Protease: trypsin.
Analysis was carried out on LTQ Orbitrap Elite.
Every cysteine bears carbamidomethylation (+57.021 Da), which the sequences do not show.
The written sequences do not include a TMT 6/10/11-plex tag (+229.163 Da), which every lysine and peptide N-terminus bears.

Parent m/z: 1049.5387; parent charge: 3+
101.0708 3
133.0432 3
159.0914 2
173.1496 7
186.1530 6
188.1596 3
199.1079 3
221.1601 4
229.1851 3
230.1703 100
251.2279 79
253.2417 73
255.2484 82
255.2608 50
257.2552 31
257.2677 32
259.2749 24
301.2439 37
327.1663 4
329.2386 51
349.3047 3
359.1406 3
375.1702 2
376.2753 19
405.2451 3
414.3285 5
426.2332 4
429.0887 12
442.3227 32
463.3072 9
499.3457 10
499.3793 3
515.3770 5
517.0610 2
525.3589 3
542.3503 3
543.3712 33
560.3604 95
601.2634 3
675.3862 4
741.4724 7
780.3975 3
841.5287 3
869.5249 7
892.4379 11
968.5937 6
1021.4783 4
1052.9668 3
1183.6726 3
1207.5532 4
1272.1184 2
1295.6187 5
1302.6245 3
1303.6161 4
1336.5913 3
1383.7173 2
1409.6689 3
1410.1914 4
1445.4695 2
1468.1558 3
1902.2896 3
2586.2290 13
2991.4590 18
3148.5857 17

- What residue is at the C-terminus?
  Lysine, written K.

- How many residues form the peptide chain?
  23 amino acid residues.

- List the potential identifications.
  VLTPTQVQSRPTCIEWEGCDPSK
Confidence: 0.99

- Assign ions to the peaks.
  m/z 101.0708: immonium Q
m/z 133.0432: immonium C(cam)
m/z 159.0914: immonium W
m/z 230.1703: whole tag
m/z 301.2439: a1
m/z 327.1663: int. PTQ
m/z 329.2386: b1
m/z 359.1406: int. PTC
m/z 375.1702: int. TCI
m/z 376.2753: y1
m/z 414.3285: a2
m/z 426.2332: int. PTQV
m/z 442.3227: b2
m/z 463.3072: y2
m/z 515.3770: a3
m/z 525.3589: b3-H2O
m/z 542.3503: y3-H2O
m/z 543.3712: b3
m/z 560.3604: y3
m/z 601.2634: int. PTCIE
m/z 675.3862: y4
m/z 741.4724: b5
m/z 841.5287: a6
m/z 869.5249: b6
m/z 892.4379: y6
m/z 968.5937: b7
m/z 1021.4783: y7
m/z 1183.6726: b9
m/z 1207.5532: y8
m/z 1302.6245: y20²⁺
m/z 1336.5913: y9
m/z 1409.6689: y22²⁺
m/z 2586.2290: y20-H2O